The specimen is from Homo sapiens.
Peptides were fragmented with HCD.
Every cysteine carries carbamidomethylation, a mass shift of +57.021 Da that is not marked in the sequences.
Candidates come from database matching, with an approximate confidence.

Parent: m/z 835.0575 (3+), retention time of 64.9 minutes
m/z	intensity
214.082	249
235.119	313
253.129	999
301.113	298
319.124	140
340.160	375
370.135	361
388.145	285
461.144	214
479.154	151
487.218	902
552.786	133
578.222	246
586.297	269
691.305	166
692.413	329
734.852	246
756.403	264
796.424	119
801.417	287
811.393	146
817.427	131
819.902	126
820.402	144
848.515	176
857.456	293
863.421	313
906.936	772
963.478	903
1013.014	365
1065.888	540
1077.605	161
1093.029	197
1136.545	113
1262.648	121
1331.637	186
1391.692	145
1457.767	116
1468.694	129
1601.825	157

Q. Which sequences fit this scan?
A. [+43.0058]-STSCVLSSAVHSQCVTGLVFSPH
Estimated confidence: 0.99
Other contenders: none close

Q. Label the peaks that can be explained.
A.
mz,ion
214.082,b_2-H2O
235.119,y_2-H2O
253.129,y_2
301.113,b_3-H2O
319.124,b_3
340.160,y_3
461.144,b_4-H2O
479.154,b_4
578.222,b_5
586.297,y_5
691.305,b_6
734.852,y_13++
756.403,y_7
811.393,y_15-NH3++
819.902,y_15++
820.402,y_15++ isotope
857.456,y_8
863.421,y_16++
906.936,y_17++
963.478,y_18++
1013.014,y_19++
1093.029,y_20++
1136.545,y_21++
1331.637,y_12
1468.694,y_13

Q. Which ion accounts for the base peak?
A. m/z 253.129 is y_2: the last 2 residues (PH), charge 1+.

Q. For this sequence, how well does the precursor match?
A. The m/z should be 835.0617 in theory, so the error is -5.0 ppm.